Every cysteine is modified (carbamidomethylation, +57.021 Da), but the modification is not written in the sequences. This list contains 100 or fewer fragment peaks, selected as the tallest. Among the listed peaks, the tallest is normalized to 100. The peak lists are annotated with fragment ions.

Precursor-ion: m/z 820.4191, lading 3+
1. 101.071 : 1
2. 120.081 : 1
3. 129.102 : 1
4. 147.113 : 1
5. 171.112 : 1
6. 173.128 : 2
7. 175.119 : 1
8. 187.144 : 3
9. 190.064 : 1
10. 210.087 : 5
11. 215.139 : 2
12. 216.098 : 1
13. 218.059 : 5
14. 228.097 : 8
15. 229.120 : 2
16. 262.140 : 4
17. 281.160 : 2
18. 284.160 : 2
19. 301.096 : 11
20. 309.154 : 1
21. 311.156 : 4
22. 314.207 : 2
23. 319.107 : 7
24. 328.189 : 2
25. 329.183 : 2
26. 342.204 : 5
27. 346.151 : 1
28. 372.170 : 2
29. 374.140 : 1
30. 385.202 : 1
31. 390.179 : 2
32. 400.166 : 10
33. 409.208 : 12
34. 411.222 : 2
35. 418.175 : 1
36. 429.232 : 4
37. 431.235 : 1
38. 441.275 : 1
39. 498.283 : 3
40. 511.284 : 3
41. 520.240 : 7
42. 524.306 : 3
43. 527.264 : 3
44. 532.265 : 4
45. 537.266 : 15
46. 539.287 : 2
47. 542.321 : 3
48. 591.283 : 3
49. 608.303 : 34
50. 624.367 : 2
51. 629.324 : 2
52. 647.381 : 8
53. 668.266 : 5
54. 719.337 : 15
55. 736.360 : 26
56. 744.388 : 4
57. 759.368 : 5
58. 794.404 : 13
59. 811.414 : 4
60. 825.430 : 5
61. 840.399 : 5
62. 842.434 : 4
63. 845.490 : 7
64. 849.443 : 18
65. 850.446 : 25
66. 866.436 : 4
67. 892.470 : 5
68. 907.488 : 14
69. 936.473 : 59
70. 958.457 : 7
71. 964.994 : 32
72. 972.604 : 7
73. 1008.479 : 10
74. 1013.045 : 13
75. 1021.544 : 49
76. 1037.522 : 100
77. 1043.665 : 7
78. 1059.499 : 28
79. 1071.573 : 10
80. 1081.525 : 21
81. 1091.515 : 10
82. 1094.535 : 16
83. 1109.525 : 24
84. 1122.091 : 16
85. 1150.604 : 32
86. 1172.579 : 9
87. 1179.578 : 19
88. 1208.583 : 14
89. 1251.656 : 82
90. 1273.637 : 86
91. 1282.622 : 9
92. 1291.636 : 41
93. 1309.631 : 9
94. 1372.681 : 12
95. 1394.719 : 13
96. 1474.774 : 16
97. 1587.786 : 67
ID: none found
Measured neutral mass: 2458.235 Da

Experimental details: Organism(s): Polytomella sp. SAG 198.80. Experimental condition: strain: SAG 198.80; material: cells; medium: HBP medium with butyrate (1 gC/L); time: exponential growth phase. Peptides were generated by digestion with trypsin. Recorded on Q Exactive HF.